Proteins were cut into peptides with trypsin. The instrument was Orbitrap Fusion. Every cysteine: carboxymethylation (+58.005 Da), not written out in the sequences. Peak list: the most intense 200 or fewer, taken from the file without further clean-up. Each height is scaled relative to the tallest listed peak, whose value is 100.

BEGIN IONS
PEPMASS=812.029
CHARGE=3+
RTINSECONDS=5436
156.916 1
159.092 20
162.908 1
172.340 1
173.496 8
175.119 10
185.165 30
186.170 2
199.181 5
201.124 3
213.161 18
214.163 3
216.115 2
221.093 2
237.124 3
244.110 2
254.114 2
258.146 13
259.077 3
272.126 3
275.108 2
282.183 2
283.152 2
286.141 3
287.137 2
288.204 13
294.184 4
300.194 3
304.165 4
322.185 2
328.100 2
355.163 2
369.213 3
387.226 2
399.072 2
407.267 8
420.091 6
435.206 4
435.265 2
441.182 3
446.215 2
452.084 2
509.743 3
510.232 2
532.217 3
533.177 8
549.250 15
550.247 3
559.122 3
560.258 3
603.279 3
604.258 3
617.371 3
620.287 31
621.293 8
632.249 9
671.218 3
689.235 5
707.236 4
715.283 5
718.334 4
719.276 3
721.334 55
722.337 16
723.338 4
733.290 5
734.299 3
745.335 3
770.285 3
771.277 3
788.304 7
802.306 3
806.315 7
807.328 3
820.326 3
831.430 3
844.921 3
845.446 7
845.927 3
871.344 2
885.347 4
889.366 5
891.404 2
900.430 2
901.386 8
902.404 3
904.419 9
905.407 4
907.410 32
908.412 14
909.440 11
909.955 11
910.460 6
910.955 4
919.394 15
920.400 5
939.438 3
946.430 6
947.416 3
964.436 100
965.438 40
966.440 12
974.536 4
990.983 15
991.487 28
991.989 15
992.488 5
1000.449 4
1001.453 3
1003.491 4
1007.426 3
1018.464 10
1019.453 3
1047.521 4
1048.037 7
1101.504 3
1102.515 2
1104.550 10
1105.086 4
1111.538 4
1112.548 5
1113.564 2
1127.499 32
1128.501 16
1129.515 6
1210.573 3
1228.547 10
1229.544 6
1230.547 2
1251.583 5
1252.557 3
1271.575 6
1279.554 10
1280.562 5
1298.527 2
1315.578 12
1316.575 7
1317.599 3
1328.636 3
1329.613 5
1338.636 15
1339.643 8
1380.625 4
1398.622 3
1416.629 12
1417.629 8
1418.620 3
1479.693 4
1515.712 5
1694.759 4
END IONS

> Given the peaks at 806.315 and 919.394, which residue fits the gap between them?
The two peaks differ by 113.079; this matches leucine or isoleucine (L/I), residue mass 113.084.

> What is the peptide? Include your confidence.
LVSSPCCIVTSTYGWTANMER, 99%

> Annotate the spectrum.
{"159.092": "immonium W", "175.119": "y1", "185.165": "a2", "186.170": "a2 isotope", "201.124": "internal VT", "213.161": "b2", "214.163": "b2 isotope", "216.115": "internal GW-CO", "221.093": "internal YG", "244.110": "internal GW", "254.114": "internal SSP-H2O", "259.077": "internal PC", "272.126": "internal SSP", "275.108": "internal CI", "282.183": "b3-H2O", "287.137": "y2-NH3", "300.194": "b3", "304.165": "y2", "369.213": "b4-H2O", "387.226": "b4", "420.091": "internal PCC", "435.206": "y3", "532.217": "y4-NH3", "533.177": "internal PCCI", "549.250": "y4", "620.287": "y5", "621.293": "y5 isotope", "632.249": "internal PCCIV", "721.334": "y6", "722.337": "y6 isotope", "723.338": "y6 2nd isotope", "733.290": "internal PCCIVT", "734.299": "internal PCCIVT isotope", "788.304": "b7-H2O", "806.315": "b7", "891.404": "a8", "901.386": "b8-H2O", "907.410": "y7", "908.412": "y7 isotope", "919.394": "b8", "920.400": "b8 isotope", "946.430": "y8-H2O", "947.416": "y8-NH3", "964.436": "y8", "965.438": "y8 isotope", "966.440": "y8 2nd isotope", "1000.449": "b9-H2O", "1001.453": "b9-H2O isotope", "1018.464": "b9", "1101.504": "b10-H2O", "1102.515": "b10-H2O isotope", "1127.499": "y9", "1128.501": "y9 isotope", "1228.547": "y10", "1229.544": "y10 isotope", "1230.547": "y10 2nd isotope", "1315.578": "y11", "1316.575": "y11 isotope", "1398.622": "y12-H2O", "1416.629": "y12", "1417.629": "y12 isotope", "1418.620": "y12 2nd isotope", "1515.712": "y13"}

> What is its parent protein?
Heat shock protein HSP 90-beta (Hsp90ab1, P11499), residues 584 to 604.

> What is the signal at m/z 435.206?
That peak, m/z 435.206, is y3: the last 3 residues (MER), charge 1+.

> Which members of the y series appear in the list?
y1, y2, y3, y4, y5, y6, y7, y8, y9, y10, y11, y12 and y13.